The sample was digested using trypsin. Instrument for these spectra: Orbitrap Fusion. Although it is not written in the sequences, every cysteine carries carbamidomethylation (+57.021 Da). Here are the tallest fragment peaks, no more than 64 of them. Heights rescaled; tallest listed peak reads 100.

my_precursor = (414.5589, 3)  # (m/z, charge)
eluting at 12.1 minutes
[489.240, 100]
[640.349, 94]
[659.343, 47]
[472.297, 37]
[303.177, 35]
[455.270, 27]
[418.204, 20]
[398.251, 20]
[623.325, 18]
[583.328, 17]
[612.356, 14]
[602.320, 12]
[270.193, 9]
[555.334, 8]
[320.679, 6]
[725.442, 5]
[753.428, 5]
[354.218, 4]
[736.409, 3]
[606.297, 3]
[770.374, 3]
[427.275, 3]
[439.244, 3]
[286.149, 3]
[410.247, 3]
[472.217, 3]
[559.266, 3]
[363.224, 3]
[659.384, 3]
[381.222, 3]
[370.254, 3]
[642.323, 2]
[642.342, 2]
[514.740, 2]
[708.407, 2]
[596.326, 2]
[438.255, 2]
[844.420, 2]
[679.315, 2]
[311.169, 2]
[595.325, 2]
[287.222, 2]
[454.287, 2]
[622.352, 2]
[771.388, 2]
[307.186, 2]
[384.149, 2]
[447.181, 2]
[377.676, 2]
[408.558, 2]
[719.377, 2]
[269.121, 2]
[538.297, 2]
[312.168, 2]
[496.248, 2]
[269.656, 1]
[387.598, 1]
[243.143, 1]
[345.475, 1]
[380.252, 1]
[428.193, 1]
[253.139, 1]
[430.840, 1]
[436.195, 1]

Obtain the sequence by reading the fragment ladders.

The precursor at m/z 414.5589, charge 3+, has a neutral mass of 1240.655 Da.

Starting from water plus a proton (19.018), the y series reads from the C-terminus:
y2 303.177: +284.159 = a gap that fits Q + R (order open)
y3 418.204: +115.027 = D
y4 489.240: +71.036 = A
y5 602.320: +113.080 = L/I
y6 659.343: +57.023 = G
y8 844.420: +185.077 = a gap that fits A + N, or G + Q (order open)
Intact peptide (MH+) less the final y ion: 397.24 = an open gap

Reading from the N-terminal end, the b series starts at a proton (1.007):
b2 270.193: +269.186 = a gap that fits L/I + R (order open)
b3 398.251: +128.058 = Q
b4 455.270: +57.019 = G
b5 583.328: +128.058 = Q
b6 640.349: +57.021 = G
b7 753.428: +113.079 = L/I

Together the steps give <269.186>QGQGLAD<284.159>, with each open stretch written as its mass. Mass does not tell L from I, so L stands for either.

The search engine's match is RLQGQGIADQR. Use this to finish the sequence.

269.186: RL, 269.185 by calculation
284.159: QR, 284.160 by calculation
Its calculated mass is 1240.664 Da, and the precursor gives 1240.655.

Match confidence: firm
Fragment matches: 489.240 y4, 640.349 b6, 659.343 y6, 303.177 y2, 455.270 b4, 418.204 y3, 398.251 b3, 623.325 b6-NH3, 583.328 b5, 612.356 a6, 602.320 y5, 270.193 b2, 555.334 a5, 320.679 b6++, 725.442 a7, 753.428 b7, 736.409 b7-NH3, 770.374 y7-NH3, 427.275 a4, 286.149 y2-NH3, 472.217 y4-NH3, 381.222 b3-NH3, 370.254 a3, 642.323 y6-NH3, 844.420 y8, 408.558 p-H2O+++, 312.168 b6-NH3++